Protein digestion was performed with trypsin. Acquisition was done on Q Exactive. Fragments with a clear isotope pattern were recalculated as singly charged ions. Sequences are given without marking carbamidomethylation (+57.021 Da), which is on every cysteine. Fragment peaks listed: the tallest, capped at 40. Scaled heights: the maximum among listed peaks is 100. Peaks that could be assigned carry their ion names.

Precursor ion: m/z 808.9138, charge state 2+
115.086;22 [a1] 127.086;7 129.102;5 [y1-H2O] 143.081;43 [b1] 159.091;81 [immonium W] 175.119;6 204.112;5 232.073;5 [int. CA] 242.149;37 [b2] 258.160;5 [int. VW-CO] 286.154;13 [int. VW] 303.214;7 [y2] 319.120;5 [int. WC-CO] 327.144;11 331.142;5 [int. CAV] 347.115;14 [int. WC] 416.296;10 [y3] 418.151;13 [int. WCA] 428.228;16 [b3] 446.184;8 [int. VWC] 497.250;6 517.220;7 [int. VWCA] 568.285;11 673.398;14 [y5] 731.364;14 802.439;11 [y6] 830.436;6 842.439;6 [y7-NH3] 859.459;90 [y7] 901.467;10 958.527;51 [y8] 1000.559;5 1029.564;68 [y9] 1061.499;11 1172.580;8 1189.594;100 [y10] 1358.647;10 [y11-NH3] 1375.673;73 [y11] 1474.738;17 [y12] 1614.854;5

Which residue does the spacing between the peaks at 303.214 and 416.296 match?
Gap: 113.082 | Match: leucine or isoleucine (L/I) | Residue mass: 113.084

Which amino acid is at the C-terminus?
Lysine, K.

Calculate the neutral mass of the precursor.
Applying (m/z − 1.00728) × 2 yields 1615.813 Da.

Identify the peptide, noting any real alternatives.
{"[+43.0058]-VVWCAVGEQELRK": "90%"}

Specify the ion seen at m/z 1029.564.
Assignment for m/z 1029.564: y9, i.e. the last 9 residues (AVGEQELRK), charge 1+.

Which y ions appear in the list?
y2, y3, y5, y6, y7, y8, y9, y10, y11 and y12.

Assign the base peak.
m/z 1189.594 is assigned as y10, that is, the last 10 residues (CAVGEQELRK), charge 1+.